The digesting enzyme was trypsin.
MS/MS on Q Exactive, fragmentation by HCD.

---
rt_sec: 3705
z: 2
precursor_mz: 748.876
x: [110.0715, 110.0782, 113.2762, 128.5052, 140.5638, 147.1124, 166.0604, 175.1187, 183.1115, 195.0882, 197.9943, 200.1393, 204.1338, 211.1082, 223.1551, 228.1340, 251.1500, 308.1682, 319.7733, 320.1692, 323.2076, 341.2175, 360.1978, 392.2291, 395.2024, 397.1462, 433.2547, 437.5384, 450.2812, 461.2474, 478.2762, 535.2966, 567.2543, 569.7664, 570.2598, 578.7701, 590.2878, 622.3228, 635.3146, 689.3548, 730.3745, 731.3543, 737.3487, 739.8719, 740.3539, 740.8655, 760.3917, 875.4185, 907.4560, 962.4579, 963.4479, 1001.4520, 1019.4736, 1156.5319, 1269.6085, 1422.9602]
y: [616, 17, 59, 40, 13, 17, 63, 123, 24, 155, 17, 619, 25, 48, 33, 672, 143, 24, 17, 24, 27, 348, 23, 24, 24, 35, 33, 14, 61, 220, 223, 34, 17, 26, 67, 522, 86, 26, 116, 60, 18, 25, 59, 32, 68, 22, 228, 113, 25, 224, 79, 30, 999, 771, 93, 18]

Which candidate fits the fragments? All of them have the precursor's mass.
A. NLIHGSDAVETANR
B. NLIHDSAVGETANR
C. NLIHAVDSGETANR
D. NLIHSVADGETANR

(A)

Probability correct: 99%
Peak labels:
mz,ion
1019.4736,y10
1156.5319,y11
228.1340,b2
200.1393,a2
110.0715,imm H
578.7701,y11++
341.2175,b3
760.3917,y7
962.4579,y9
478.2762,b4
461.2474,y4
195.0882,internal-HG
251.1500,internal-IH
175.1187,y1
635.3146,y12++
875.4185,y8
1269.6085,y12
590.2878,y5
740.3539,p-NH3++
570.2598,y11-NH3++
450.2812,a4
689.3548,y6
737.3487,b7
211.1082,b2-NH3
397.1462,internal-HGSD
535.2966,b5
223.1551,internal-IH-CO
739.8719,p-H2O++
1001.4520,y10-H2O
323.2076,b3-H2O
569.7664,y11-H2O++
622.3228,b6
907.4560,b9
395.2024,internal-IHGS
308.1682,internal-IHG
360.1978,y3